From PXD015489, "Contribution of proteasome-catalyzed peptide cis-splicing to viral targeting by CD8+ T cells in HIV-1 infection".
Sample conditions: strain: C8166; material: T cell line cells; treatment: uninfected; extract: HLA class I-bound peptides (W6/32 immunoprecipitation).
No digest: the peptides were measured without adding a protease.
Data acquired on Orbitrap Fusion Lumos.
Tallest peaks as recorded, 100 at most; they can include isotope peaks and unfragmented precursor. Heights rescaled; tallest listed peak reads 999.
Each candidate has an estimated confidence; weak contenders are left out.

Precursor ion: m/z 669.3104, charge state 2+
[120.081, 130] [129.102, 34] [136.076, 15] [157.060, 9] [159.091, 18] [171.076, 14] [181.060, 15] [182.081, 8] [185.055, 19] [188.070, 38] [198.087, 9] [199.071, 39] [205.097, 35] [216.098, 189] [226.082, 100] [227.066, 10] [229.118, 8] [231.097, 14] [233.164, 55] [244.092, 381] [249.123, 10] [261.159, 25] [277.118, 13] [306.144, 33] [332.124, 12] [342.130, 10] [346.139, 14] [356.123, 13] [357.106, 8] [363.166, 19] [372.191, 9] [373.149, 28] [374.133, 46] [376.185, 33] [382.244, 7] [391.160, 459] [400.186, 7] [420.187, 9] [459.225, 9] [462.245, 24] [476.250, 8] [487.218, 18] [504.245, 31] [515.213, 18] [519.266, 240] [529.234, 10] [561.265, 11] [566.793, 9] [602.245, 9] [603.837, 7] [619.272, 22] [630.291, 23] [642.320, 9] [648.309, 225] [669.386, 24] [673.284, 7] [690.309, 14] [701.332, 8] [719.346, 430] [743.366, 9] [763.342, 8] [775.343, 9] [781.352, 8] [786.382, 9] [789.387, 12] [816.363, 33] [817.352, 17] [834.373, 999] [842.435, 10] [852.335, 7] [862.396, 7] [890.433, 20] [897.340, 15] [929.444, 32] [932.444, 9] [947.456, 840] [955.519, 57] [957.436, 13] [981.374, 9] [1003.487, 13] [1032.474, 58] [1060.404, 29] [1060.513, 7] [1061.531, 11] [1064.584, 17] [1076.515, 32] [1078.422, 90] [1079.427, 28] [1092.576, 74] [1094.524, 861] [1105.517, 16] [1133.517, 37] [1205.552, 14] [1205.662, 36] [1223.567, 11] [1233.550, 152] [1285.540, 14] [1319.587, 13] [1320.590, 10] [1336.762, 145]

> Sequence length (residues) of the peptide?
The peptide has 11 residues.

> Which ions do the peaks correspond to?
y7 834.373
y9 1094.524
y8 947.456
b3 391.160
y6 719.346
b2 244.092
y4 519.266
y5 648.309
a2 216.098
immonium F 120.081
b2-H2O 226.082
b9 1032.474
internal FL-CO 233.164
b3-NH3 374.133
b10 1133.517
y1 205.097
y7-H2O 816.363
y2 306.144
internal FLD 376.185
y8-H2O 929.444
y9-H2O 1076.515
b4 504.245
b3-H2O 373.149
internal FL 261.159
y3 462.245
b5 619.272
a3 363.166
immonium W 159.091
b4-NH3 487.218
y7-NH3 817.352
b6 690.309
y10-H2O 1205.552
internal EF 277.118
y10 1223.567
b2-NH3 227.066
internal EF-CO 249.123
b5-NH3 602.245
a4 476.250
internal LD 229.118
y6-H2O 701.332
b6-NH3 673.284

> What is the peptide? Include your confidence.
NEFLDAEGRTW
Reliability: near certain